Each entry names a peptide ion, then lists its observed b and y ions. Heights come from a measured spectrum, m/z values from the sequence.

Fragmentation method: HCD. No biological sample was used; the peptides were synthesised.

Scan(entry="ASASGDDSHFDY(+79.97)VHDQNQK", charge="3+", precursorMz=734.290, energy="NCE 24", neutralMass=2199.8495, ions=[(147.1128, 1, "y1"), (159.0764, 28, "b2"), (230.1135, 3, "b3"), (317.1456, 11, "b4"), (385.1830, 5, "y6^2"), (389.2143, 1, "y3"), (489.1940, 3, "b6"), (517.2729, 8, "y4"), (556.2321, 9, "y8^2"), (604.2209, 3, "b7"), (632.2998, 9, "y5"), (667.2220, 8, "b12^2"), (687.2797, 11, "y10^2"), (755.8092, 9, "y11^2"), (769.3588, 8, "y6"), (785.2857, 6, "b14^2"), (799.3252, 16, "y12^2"), (842.7992, 11, "b15^2"), (856.8387, 16, "y13^2"), (914.3521, 19, "y14^2"), (942.8629, 74, "y15^2"), (963.8500, 3, "b17^2"), (986.3789, 100, "y16^2"), (1021.8975, 79, "y17^2"), (1027.8793, 9, "b18^2"), (1065.4135, 14, "y18^2")])

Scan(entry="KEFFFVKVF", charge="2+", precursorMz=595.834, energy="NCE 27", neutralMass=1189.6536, ions=[(166.0863, 13, "y1"), (258.1448, 7, "b2"), (265.1547, 35, "y2"), (393.2496, 22, "y3"), (405.2133, 11, "b3"), (463.7604, 4, "b7^2"), (492.3181, 7, "y4"), (513.2946, 100, "b8^2"), (552.2817, 9, "b4"), (639.3865, 9, "y5"), (699.3501, 13, "b5"), (786.4549, 9, "y6"), (798.4185, 63, "b6"), (926.5134, 43, "b7"), (933.5233, 20, "y7"), (1025.5819, 7, "b8"), (1062.5659, 15, "y8")])

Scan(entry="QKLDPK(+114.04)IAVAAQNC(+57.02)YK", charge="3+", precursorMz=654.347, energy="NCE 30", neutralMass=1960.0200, ions=[(147.1128, 11, "y1"), (257.1608, 2, "b2"), (310.1761, 10, "y2"), (370.2449, 6, "b3"), (392.1763, 4, "y6^2"), (412.7349, 5, "b6^2"), (427.6949, 4, "y7^2"), (470.2068, 9, "y3"), (485.2718, 16, "b4"), (504.7955, 6, "b8^2"), (554.3297, 4, "b9^2"), (582.3246, 8, "b5"), (584.2497, 18, "y4"), (589.8482, 3, "b10^2"), (625.3668, 3, "b11^2"), (712.3083, 23, "y5"), (738.8850, 34, "y12^2"), (783.3454, 56, "y6"), (796.3985, 3, "y13^2"), (824.4625, 7, "b6"), (852.9406, 2, "y14^2"), (854.3825, 100, "y7"), (937.5466, 3, "b7"), (953.4509, 53, "y8"), (1008.5837, 5, "b8"), (1024.4880, 48, "y9"), (1137.5721, 14, "y10")])

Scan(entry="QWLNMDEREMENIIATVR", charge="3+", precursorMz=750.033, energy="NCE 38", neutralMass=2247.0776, ions=[(175.1190, 47, "y1"), (274.1874, 8, "y2"), (315.1452, 10, "b2"), (375.2350, 9, "y3"), (428.2292, 4, "b3"), (446.2722, 40, "y4"), (559.3562, 52, "y5"), (666.3586, 19, "y11^2"), (672.4403, 13, "y6"), (730.8799, 100, "y12^2"), (786.4832, 25, "y7"), (788.3934, 18, "y13^2"), (853.9136, 19, "y14^2"), (901.9136, 4, "b14^2"), (910.9351, 51, "y15^2"), (915.5258, 14, "y8"), (967.4772, 69, "y16^2"), (1046.5663, 12, "y9"), (1060.5168, 9, "y17^2"), (1175.6089, 11, "y10")])

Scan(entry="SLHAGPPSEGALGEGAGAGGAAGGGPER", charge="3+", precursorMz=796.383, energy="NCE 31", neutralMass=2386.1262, ions=[(175.1190, 11, "y1"), (282.1505, 2, "b6^2"), (338.1823, 9, "b3"), (401.2143, 5, "y3"), (409.2194, 6, "b4"), (458.2358, 10, "y4"), (466.2408, 6, "b5"), (467.2249, 8, "b10^2"), (502.7434, 7, "b11^2"), (515.2573, 12, "y5"), (542.7601, 3, "y14^2"), (559.2855, 5, "b12^2"), (563.2936, 3, "b6"), (572.2787, 43, "y6"), (587.7962, 4, "b13^2"), (607.2814, 1, "y15^2"), (635.7922, 1, "y16^2"), (643.3158, 42, "y7"), (652.3175, 9, "b14^2"), (680.8282, 8, "b15^2"), (714.3529, 17, "y8"), (716.3468, 7, "b16^2"), (744.8575, 5, "b17^2"), (747.3784, 3, "b8"), (771.3744, 34, "y9"), (780.3761, 4, "b18^2"), (828.3959, 100, "y10"), (837.3975, 1, "b20^2"), (876.4210, 6, "b9"), (899.4330, 27, "y11"), (933.4424, 12, "b10"), (956.4544, 70, "y12"), (961.4536, 1, "y23^2"), (1004.4796, 34, "b11"), (1027.4916, 12, "y13"), (1042.4932, 3, "b26^2"), (1084.5131, 29, "y14"), (1117.5636, 16, "b12"), (1174.5851, 7, "b13"), (1213.5557, 6, "y15"), (1270.5770, 17, "y16"), (1303.6277, 6, "b14"), (1360.6492, 4, "b15"), (1431.6863, 1, "b16")])

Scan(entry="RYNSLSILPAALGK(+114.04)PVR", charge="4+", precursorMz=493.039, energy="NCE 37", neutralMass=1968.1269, ions=[(175.1190, 23, "y1"), (186.1237, 6, "y3^2"), (261.1270, 3, "b4^2"), (274.1874, 3, "y2"), (307.1927, 1, "y4^2"), (309.1908, 1, "y8^3"), (320.1717, 9, "b2"), (361.1850, 7, "b6^2"), (371.2401, 46, "y3"), (392.2454, 4, "y6^2"), (427.7640, 3, "y7^2"), (434.2146, 25, "b3"), (463.2825, 2, "y8^2"), (511.8089, 47, "y9^2"), (521.2466, 100, "b4"), (568.3510, 5, "y10^2"), (613.3780, 12, "y4"), (634.3307, 21, "b5"), (670.3995, 85, "y5"), (721.3628, 37, "b6"), (783.4835, 42, "y6"), (834.4468, 26, "b7"), (848.4807, 2, "b15^2"), (854.5207, 57, "y7"), (925.5578, 44, "y8"), (947.5309, 5, "b8"), (1022.6105, 43, "y9"), (1135.6946, 3, "y10")])

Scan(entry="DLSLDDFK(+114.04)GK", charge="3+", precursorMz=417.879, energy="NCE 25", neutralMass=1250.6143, ions=[(147.1128, 3, "y1"), (204.1343, 23, "y2"), (229.1183, 32, "b2"), (297.1739, 3, "y4^2"), (316.1503, 15, "b3"), (354.6874, 2, "y5^2"), (412.2009, 6, "y6^2"), (446.2722, 28, "y3"), (468.7429, 10, "y7^2"), (512.2589, 18, "y8^2"), (544.2613, 2, "b5"), (593.3406, 18, "y4"), (659.2883, 2, "b6"), (708.3675, 24, "y5"), (823.3945, 100, "y6"), (936.4785, 2, "y7")])

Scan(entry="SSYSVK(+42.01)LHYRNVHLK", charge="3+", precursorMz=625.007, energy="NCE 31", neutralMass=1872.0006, ions=[(147.1128, 8, "y1"), (175.0713, 12, "b2"), (260.1969, 7, "y2"), (338.1347, 2, "b3"), (397.2558, 7, "y3"), (465.2694, 2, "y7^2"), (533.7989, 8, "y8^2"), (590.3409, 10, "y9^2"), (675.3937, 36, "y10^2"), (724.9279, 34, "y11^2"), (768.4439, 100, "y12^2"), (807.4128, 4, "b13^2"), (849.9756, 52, "y13^2"), (893.4916, 9, "y14^2"), (929.5316, 2, "y7"), (1066.5905, 6, "y8"), (1179.6746, 2, "y9")])

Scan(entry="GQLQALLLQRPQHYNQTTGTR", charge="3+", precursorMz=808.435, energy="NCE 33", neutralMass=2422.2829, ions=[(175.1190, 16, "y1"), (186.0873, 74, "b2"), (299.1714, 21, "b3"), (333.1881, 3, "y3"), (539.2573, 4, "y9^2"), (611.3511, 3, "b6"), (663.3420, 5, "y6"), (729.8635, 14, "y12^2"), (777.3849, 5, "y7"), (793.8928, 25, "y13^2"), (850.4348, 54, "y14^2"), (906.9768, 67, "y15^2"), (940.4483, 8, "y8"), (963.5189, 69, "y16^2"), (999.0374, 100, "y17^2"), (1063.0667, 57, "y18^2"), (1119.6088, 36, "y19^2"), (1302.6185, 18, "y11")])

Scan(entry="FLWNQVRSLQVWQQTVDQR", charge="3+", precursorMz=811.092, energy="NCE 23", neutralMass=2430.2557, ions=[(175.1190, 10, "y1"), (261.1598, 35, "b2"), (303.1775, 50, "y2"), (373.6932, 6, "y6^2"), (418.2045, 41, "y3"), (437.7225, 16, "y7^2"), (447.2391, 12, "b3"), (516.2747, 6, "b8^2"), (517.2729, 32, "y4"), (530.7621, 52, "y8^2"), (561.2820, 7, "b4"), (572.8167, 12, "b9^2"), (580.2964, 18, "y9^2"), (618.3206, 65, "y5"), (636.8460, 100, "b10^2"), (644.3256, 10, "y10^2"), (686.3802, 97, "b11^2"), (689.3406, 10, "b5"), (744.3837, 3, "y12^2"), (746.3792, 91, "y6"), (779.4199, 40, "b12^2"), (788.4090, 12, "b6"), (822.4343, 28, "y13^2"), (843.4492, 40, "b13^2"), (871.9684, 29, "y14^2"), (874.4377, 87, "y7"), (907.4785, 21, "b14^2"), (935.9977, 17, "y15^2"), (944.5101, 10, "b7"), (958.0023, 16, "b15^2"), (993.0192, 45, "y16^2"), (1007.5365, 7, "b16^2"), (1031.5421, 4, "b8"), (1060.5171, 79, "y8"), (1065.0499, 6, "b17^2"), (1086.0588, 86, "y17^2"), (1129.0792, 1, "b18^2"), (1142.6010, 7, "y18^2"), (1144.6262, 16, "b9"), (1159.5854, 26, "y9"), (1272.6848, 23, "b10"), (1287.6440, 10, "y10"), (1371.7532, 41, "b11"), (1557.8325, 7, "b12"), (1685.8911, 1, "b13")])